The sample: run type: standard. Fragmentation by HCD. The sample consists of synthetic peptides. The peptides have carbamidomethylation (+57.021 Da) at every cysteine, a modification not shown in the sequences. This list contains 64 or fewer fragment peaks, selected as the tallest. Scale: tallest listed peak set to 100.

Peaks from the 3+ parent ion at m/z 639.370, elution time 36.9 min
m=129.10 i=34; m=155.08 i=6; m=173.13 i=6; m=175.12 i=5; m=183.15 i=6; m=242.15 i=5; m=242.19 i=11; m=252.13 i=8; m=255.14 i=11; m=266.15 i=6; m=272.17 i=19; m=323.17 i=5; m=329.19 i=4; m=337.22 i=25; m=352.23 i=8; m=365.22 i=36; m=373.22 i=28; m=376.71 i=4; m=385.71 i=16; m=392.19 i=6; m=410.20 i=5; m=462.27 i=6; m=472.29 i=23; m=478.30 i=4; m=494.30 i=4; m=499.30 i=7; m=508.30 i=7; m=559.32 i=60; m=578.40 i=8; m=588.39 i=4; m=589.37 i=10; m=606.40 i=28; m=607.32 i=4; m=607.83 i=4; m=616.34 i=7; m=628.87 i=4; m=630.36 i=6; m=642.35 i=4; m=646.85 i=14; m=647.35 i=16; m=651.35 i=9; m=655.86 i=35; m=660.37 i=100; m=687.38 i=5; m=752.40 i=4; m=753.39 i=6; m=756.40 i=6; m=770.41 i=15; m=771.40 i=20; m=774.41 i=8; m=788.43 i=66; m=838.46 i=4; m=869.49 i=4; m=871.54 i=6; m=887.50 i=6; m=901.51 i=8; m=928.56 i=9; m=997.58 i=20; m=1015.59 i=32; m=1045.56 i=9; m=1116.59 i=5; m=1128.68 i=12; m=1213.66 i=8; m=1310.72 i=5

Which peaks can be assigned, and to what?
[(155.08, "PG internal"), (175.12, "y1+"), (242.15, "LQ internal"), (242.19, "b2+"), (252.13, "PGP internal"), (255.14, "y2-NH3+"), (266.15, "PPA internal"), (272.17, "y2+"), (323.17, "PPAG internal"), (352.23, "b7++"), (365.22, "LPGP internal"), (373.22, "y3+"), (385.71, "y7-H2O++"), (410.20, "PPAGS internal"), (462.27, "PGPLP internal"), (472.29, "y4+"), (499.30, "b11-H2O++"), (508.30, "b11++"), (559.32, "y5+"), (578.40, "a6+"), (588.39, "b6-H2O+"), (589.37, "b6-NH3+"), (606.40, "b6+"), (628.87, "b13++"), (642.35, "y6-H2O+"), (646.85, "y13-H2O++"), (647.35, "y13-NH3++"), (655.86, "y13++"), (660.37, "y6+"), (770.41, "y7-H2O+"), (771.40, "y7-NH3+"), (788.43, "y7+"), (871.54, "b9+"), (901.51, "y8+"), (928.56, "b10+"), (997.58, "b11-H2O+"), (1015.59, "b11+"), (1045.56, "y10+"), (1116.59, "y11+"), (1128.68, "b12+"), (1213.66, "y12+"), (1310.72, "y13+")]

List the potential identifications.
KLPGPLPPAGSLQTSVTPR - 0.99

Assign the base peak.
At m/z 660.37 the ion is y6+, which denotes the last 6 residues (TSVTPR), charge 1+.

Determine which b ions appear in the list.
b2, b6, b7, b9, b10, b11, b12 and b13.

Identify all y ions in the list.
y1, y2, y3, y4, y5, y6, y7, y8, y10, y11, y12 and y13.